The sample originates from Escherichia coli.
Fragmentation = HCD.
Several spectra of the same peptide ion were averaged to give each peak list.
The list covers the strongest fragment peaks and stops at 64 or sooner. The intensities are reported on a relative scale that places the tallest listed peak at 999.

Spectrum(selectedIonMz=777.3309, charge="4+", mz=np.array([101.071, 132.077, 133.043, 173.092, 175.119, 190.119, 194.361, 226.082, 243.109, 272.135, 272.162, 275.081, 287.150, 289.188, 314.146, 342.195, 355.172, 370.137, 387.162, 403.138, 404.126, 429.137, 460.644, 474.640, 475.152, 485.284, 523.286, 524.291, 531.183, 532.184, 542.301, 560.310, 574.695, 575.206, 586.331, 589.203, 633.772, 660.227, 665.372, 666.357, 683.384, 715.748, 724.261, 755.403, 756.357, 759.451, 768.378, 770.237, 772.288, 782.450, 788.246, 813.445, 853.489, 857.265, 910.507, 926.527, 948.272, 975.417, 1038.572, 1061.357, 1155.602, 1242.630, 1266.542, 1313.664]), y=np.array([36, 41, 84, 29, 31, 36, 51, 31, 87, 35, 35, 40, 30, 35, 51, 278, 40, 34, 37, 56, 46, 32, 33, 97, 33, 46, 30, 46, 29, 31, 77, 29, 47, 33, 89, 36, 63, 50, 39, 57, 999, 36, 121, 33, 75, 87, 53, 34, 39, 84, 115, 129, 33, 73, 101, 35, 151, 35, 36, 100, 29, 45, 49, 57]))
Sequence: SC[Carbamidomethyl]GHC[Carbamidomethyl]DAC[Carbamidomethyl]ISGNQINC[Carbamidomethyl]EQGAVPTIMNRG
ID confidence: 60%
Peak identities: 101.071: Imm-Q, 133.043: Imm-C(cam), 474.640: b8^2, 531.183: b9^2, 574.695: b10^2, 575.206: b10^2 isotope, 660.227: b12^2, 715.748: b13-NH3^2, 724.261: b13^2, 770.237: b7-H2O, 772.288: b14-NH3^2, 788.246: b7, 948.272: b8, 1061.357: b9